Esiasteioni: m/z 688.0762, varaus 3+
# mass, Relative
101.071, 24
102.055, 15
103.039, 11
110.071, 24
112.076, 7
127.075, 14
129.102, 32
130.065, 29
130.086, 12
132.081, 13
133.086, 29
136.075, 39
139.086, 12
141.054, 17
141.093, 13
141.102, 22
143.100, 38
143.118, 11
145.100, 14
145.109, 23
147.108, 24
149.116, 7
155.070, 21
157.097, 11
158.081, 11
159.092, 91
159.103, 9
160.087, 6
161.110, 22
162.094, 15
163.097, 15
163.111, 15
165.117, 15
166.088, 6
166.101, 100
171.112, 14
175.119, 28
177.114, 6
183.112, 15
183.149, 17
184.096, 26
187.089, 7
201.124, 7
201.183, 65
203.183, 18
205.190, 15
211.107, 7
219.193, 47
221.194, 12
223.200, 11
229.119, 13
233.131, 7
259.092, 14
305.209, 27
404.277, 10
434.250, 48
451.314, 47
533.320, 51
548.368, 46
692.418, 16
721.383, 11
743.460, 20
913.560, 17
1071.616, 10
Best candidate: (itraq8)-EVPIIGLGTWGSPK(itraq8)
How sure: near certain, 99%
Mods: an iTRAQ 8-plex tag on the N-terminus and an iTRAQ 8-plex tag on K14
Calculated monoisotopic mass: 2061.2084 Da
Precursor error: -0.8 ppm
Explained intensity: 27%
Bonds covered: 7 of 13
From protein: Isoform D of Aldo-keto reductase 1B (Ar1, M9PF61-2)
Position in protein: 13-26
Taxon: Drosophila melanogaster
Observed mass: 2061.207 Da
Fragment assignments: 102.055 is Imm-E, 159.092 is Imm-W, 305.209 is whole tag, 434.250 is b1, 451.314 is y1, 533.320 is b2, 548.368 is y2, 692.418 is y4, 743.460 is b4, 913.560 is b6

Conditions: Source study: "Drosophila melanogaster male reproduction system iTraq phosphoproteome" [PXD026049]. In terms of species, the sample is from Drosophila melanogaster. Experimental condition: material: male reproductive system (testis, accessory gland, ejaculatory duct, ejaculatory bulb); extract: TiO2 phosphopeptide enrichment; mixed conditions: Wolbachia wMel-infected and uninfected males, 3 replicates each. The peptides come from proteins digested with trypsin. The mass spectrometer used was Q Exactive HF, with HCD as the fragmentation method.